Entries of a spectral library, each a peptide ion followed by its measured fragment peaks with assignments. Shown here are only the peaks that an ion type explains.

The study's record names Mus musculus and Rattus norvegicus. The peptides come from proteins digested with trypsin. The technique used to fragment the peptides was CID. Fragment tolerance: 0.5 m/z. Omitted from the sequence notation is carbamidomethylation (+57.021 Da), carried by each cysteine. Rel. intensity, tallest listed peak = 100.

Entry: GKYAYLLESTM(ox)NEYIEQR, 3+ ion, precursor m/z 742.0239
303.1 (18) <y2>;
432.2 (44) <y3>;
545.3 (45) <y4>;
583.2 (19) <b5>;
600.5 (11) <y9^2>;
635.0 (17) <y10-18^2>;
643.9 (17) <y10^2>;
696.4 (37) <b6>;
697.5 (14) <b6 M+1>;
708.4 (100) <y5>;
709.4 (23) <y5 M+1>;
764.8 (18) <y12^2>;
809.4 (35) <b7>;
819.4 (12) <y6-18>;
821.6 (29) <y13^2>;
831.5 (14) <b14-18^2>;
837.4 (12) <y6>;
897.1 (14) <b15^2>;
903.2 (16) <y14^2>;
938.6 (25) <y15^2 or b8>;
951.4 (28) <y7>;
952.6 (18) <y7 M+1>;
1025.5 (11) <b9 or b17^2>;
1098.6 (11) <y8>
Posterior probability: 99%